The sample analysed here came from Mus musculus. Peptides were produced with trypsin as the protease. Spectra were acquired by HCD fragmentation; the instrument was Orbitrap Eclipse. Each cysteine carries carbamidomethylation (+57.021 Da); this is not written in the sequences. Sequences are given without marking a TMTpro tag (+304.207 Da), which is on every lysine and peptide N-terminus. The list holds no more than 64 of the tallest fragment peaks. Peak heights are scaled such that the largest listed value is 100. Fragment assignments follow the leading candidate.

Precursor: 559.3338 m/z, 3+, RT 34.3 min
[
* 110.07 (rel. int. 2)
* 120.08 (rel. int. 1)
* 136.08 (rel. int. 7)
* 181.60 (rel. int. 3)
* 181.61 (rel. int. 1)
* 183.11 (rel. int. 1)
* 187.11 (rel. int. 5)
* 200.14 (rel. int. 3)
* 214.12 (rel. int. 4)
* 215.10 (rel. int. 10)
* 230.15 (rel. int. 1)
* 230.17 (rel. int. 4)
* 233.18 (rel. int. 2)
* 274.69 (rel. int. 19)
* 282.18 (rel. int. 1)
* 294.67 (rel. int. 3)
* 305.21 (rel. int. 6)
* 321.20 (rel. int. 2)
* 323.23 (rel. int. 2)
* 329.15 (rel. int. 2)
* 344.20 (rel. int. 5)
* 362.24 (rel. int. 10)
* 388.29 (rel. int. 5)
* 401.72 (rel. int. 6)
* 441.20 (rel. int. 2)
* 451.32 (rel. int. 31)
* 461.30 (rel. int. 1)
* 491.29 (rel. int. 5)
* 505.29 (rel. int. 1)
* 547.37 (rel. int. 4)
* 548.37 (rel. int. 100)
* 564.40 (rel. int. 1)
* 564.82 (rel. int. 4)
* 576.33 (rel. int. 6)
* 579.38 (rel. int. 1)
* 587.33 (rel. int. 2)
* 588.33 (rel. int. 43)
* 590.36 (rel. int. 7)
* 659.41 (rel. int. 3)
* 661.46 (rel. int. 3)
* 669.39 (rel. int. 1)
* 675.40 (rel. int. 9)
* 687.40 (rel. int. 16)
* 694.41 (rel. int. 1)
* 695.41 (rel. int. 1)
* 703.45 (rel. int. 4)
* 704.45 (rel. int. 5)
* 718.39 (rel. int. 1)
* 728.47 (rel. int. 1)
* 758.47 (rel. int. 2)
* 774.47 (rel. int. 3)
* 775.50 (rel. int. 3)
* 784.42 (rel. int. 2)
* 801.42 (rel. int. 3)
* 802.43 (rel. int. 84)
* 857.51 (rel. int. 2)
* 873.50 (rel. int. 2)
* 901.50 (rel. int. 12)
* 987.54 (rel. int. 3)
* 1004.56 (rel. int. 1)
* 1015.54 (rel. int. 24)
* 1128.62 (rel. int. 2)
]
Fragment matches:
187.11  int VD-CO
214.12  int VN
215.10  int VD
274.69  y2^2
305.21  whole tag
329.15  int DVN
362.24  b1
441.20  int PEVD
451.32  y1
548.37  y2
588.33  b3
659.41  a4
661.46  y3
669.39  b4-H2O
687.40  b4
758.47  y4-NH3
775.50  y4
784.42  b5-H2O
802.43  b5
873.50  a6
901.50  b6
987.54  a7
1015.54  b7
1128.62  b8
Peptide candidates:
- GPEVDVNLPK, 0.99
Elemental formula: C63[13C]14H128N14[15N]4O22
Error: -0.4 ppm
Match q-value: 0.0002
Measured neutral mass: 1674.980 Da
Cleavage: one end was not made by the enzyme